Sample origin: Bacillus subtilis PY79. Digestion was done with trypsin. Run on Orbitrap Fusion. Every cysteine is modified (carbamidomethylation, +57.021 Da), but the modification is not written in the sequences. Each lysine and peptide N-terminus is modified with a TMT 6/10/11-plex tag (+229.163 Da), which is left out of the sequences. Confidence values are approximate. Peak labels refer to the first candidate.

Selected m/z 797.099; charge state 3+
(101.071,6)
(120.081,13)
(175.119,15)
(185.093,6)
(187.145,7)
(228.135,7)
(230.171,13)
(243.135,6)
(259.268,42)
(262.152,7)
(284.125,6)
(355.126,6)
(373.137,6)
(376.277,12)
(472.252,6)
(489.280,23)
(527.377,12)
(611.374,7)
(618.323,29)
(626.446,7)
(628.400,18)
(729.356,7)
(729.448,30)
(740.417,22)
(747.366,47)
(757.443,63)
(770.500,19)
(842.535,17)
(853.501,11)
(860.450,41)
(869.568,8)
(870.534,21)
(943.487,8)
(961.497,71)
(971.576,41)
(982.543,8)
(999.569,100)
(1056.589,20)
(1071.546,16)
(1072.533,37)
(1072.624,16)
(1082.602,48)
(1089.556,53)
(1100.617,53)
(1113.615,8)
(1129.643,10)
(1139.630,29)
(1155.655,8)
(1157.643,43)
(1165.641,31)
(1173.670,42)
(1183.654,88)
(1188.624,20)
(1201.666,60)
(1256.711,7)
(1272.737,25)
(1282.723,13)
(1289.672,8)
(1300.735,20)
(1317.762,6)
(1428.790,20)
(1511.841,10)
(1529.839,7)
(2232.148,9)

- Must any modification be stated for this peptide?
  No.

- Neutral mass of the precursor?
  M = (m/z − 1.00728) × 3 = 2388.275 Da.

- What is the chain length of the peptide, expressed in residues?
  Number of residues: 18.

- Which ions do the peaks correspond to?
    101.07 Q immonium
  175.12 y1
  228.14 int VQ
  230.17 intact tag
  243.14 int IE
  262.15 y2
  355.13 int EEN-H2O
  373.14 int EEN
  472.25 y4-NH3
  489.28 y4
  611.37 b3-NH3
  618.32 y5
  628.40 b3
  729.36 y6-H2O
  729.45 a4
  740.42 b4-NH3
  747.37 y6
  757.44 b4
  842.54 a5
  853.50 b5-NH3
  860.45 y7
  870.53 b5
  943.49 y8-H2O
  961.50 y8
  971.58 a6
  982.54 b6-NH3
  999.57 b6
  1071.55 y9-H2O
  1072.53 y9-NH3
  1072.62 a7
  1082.60 b7-H2O
  1089.56 y9
  1100.62 b7
  1173.67 a8
  1183.65 b8-H2O
  1188.62 y10
  1201.67 b8
  1272.74 a9
  1282.72 b9-H2O
  1289.67 y11
  1300.74 b9
  1428.79 b10
  1511.84 b11-H2O
  1529.84 b11

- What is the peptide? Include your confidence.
  1) RIEEIETTVQTIEENISR [99%]